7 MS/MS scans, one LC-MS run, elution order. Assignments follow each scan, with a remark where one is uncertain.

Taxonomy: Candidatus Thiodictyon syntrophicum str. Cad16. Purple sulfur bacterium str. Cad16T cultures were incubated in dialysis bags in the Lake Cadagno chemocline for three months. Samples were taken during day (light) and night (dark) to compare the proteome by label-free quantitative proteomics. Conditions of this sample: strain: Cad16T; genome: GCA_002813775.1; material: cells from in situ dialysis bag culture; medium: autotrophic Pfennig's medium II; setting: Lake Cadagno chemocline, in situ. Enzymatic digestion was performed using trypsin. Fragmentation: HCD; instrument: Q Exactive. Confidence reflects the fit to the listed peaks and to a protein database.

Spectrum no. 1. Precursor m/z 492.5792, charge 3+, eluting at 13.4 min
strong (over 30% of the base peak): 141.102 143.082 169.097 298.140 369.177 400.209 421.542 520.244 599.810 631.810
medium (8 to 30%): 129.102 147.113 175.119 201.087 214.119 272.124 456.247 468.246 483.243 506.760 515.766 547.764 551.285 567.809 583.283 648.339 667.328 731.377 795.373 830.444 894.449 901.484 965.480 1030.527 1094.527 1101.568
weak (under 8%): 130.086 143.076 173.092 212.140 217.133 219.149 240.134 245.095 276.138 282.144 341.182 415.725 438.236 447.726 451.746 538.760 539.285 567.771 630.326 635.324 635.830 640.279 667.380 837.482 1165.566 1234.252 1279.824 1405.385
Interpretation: no confident match

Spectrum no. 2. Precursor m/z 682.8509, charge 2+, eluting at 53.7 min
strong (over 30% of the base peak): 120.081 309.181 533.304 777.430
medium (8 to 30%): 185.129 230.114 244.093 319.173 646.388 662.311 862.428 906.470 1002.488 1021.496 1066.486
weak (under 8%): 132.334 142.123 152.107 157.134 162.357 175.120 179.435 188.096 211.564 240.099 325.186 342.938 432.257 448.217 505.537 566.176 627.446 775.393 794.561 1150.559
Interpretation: LTQDEMITLGSR via the M+1 peak
P(correct): 0.99
Calculated mass: 1362.6813 Da
Species: Candidatus Thiodictyon
Peaks accounted for: 175.120 y1+ | 319.173 y3+ | 325.186 b3-H2O+ | 432.257 y4+ | 533.304 y5+ | 646.388 y6+ | 777.430 y7+ | 906.470 y8+ | 1021.496 y9+

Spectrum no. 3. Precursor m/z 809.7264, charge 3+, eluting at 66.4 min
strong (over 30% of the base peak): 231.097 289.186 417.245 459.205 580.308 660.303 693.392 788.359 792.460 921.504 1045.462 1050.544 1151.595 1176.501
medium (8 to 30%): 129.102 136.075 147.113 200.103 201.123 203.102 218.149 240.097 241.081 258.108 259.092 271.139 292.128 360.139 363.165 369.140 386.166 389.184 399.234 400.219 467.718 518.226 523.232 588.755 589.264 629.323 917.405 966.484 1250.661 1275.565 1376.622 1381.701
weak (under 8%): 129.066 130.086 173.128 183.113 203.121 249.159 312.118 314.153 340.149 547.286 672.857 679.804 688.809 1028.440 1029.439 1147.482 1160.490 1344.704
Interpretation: KMEEAAQEQMVTEEVLYQAAK via the M+1 peak
P(correct): 0.99
Calculated mass: 2425.1505 Da
Species: Candidatus Thiodictyon
Peaks accounted for: 129.102 y1-H2O+ | 130.086 y1-NH3+ | 136.075 immonium Y | 147.113 y1+ | 200.103 AQ internal | 201.123 y2-NH3+ | 203.102 TE-CO internal | 218.149 y2+ | 231.097 TE internal | 240.097 QE-H2O internal | 241.081 EE-H2O internal | 258.108 QE internal | 259.092 EE internal | 271.139 AAQ internal | 289.186 y3+ | 292.128 YQ internal | 360.139 TEE internal | 363.165 YQA internal | 386.166 b7-NH3++ | 389.184 b3+ | 399.234 y4-H2O+ | 400.219 y4-NH3+ | 417.245 y4+ | 459.205 b8++ | 518.226 b4+ | 523.232 b9++ | 580.308 y5+ | 588.755 b10++ | 589.264 b5+ | 660.303 b6+ | 679.804 b12-H2O++ | 688.809 b12++ | 693.392 y6+ | 788.359 b7+ | 792.460 y7+ | 917.405 b8+ | 921.504 y8+ | 1028.440 b9-NH3+ | 1029.439 b9-NH3+ M+1 | 1045.462 b9+ | 1050.544 y9+ | 1151.595 y10+ | 1176.501 b10+ | 1250.661 y11+ | 1275.565 b11+ | 1376.622 b12+ | 1381.701 y12+

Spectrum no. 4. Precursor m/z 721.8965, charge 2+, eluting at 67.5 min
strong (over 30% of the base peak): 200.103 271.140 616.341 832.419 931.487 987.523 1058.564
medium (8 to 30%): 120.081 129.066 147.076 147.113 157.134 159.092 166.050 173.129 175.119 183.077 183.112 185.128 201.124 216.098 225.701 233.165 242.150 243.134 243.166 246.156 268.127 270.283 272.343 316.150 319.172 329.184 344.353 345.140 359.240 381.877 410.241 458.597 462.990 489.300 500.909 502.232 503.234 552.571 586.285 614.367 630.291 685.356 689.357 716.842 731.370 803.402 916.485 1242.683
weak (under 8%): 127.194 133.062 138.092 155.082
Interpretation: AQALAALNAALDSGR via the M+1 peak
P(correct): 0.99
Calculated mass: 1440.7685 Da
Species: Candidatus Thiodictyon
Peaks accounted for: 175.119 y1+ | 183.077 b2-NH3+ | 200.103 b2+ | 271.140 b3+ | 316.150 LDS internal | 319.172 y3+ | 689.357 y7+ | 803.402 y8+ | 916.485 y9+ | 987.523 y10+ | 1058.564 y11+ | 1242.683 y13+

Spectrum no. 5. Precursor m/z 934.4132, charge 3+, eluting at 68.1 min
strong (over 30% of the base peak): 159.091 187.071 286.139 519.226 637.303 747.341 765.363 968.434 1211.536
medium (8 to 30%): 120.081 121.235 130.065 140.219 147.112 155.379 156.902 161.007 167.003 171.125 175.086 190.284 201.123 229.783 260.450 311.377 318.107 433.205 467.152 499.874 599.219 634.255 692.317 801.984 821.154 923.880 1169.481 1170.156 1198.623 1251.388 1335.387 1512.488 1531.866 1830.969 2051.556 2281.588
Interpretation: DAVVYTGTHDN(deam)DTTVGWFESQSDGAK
P(correct): 0.45
Alternatives: DAVVYTGTHDNDTTVGWFESQSDGAK via the M+1 peak (prob. 0.15)
Peaks accounted for, taking the likeliest candidate: 120.081 immonium F | 147.112 y1+ | 159.091 immonium W | 187.071 b2+ | 201.123 y2-NH3+ | 286.139 b3+ | 692.317 y7+ | 968.434 y9+ | 1211.536 y11+

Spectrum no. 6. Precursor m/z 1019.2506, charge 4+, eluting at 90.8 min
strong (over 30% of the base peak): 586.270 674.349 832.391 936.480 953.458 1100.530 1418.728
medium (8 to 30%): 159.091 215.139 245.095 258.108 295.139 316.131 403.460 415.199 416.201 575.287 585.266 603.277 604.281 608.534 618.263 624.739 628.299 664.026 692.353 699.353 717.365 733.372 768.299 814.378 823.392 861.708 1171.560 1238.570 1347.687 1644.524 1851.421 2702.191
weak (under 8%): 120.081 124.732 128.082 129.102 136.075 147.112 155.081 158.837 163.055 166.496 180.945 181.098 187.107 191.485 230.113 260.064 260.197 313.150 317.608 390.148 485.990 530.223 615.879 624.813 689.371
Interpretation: TQIHLDDLPTNVAPM(ox)APDADTLLNAQQAFGYTQEDIK via the M+3 peak
P(correct): 0.85
Calculated mass: 4069.9579 Da
Species: Candidatus Thiodictyon
Peaks accounted for: 120.081 immonium F | 129.102 y1-H2O+ | 136.075 immonium Y | 147.112 y1+ | 230.113 b2+ | 260.197 y2+ | 295.139 PTN-H2O internal | 313.150 PTN internal | 316.131 APM(ox) internal | 415.199 VAPM(ox) internal | 624.813 b11++ | 674.349 b12++ | 733.372 y6+ | 823.392 b7+ | 936.480 b8+ | 953.458 y8+ | 1100.530 y9+ | 1171.560 y10+ | 1347.687 b12+ | 1418.728 b13+

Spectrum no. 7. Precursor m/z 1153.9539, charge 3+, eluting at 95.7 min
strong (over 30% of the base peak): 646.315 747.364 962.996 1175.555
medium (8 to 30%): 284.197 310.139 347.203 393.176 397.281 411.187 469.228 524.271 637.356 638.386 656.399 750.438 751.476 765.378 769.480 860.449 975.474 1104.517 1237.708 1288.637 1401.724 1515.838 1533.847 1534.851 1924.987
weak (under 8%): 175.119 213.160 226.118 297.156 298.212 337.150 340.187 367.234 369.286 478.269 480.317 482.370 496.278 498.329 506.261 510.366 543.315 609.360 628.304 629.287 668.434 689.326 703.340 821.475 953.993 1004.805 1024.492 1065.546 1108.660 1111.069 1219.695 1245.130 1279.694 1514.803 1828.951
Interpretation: VLAIITGTPLEEPQAPPDTILIAEDLTPSDTAR via the M+2 peak
P(correct): 0.99
Calculated mass: 3456.8239 Da
Species: Candidatus Thiodictyon
Peaks accounted for: 175.119 y1+ | 213.160 b2+ | 226.118 PQ internal | 284.197 b3+ | 297.156 PQA internal | 298.212 LAI internal | 310.139 PPD internal | 340.187 PLE internal | 347.203 y3+ | 369.286 a4+ | 397.281 b4+ | 411.187 PPDT internal | 469.228 PLEE internal | 482.370 a5+ | 510.366 b5+ | 524.271 PPDTI internal | 628.304 y6-H2O+ | 629.287 y6-NH3+ | 637.356 PPDTIL internal | 646.315 y6+ | 668.434 b7+ | 747.364 y7+ | 751.476 b8-H2O+ | 769.480 b8+ | 860.449 y8+ | 953.993 y18-H2O++ | 962.996 y18++ | 975.474 y9+ | 1104.517 y10+ | 1108.660 b11+ | 1111.069 y21++ | 1175.555 y11+ | 1219.695 b12-H2O+ | 1237.708 b12+ | 1288.637 y12+ | 1401.724 y13+ | 1514.803 y14+ | 1515.838 b15-H2O+ | 1533.847 b15+ | 1534.851 b15+ M+1 | 1924.987 y18+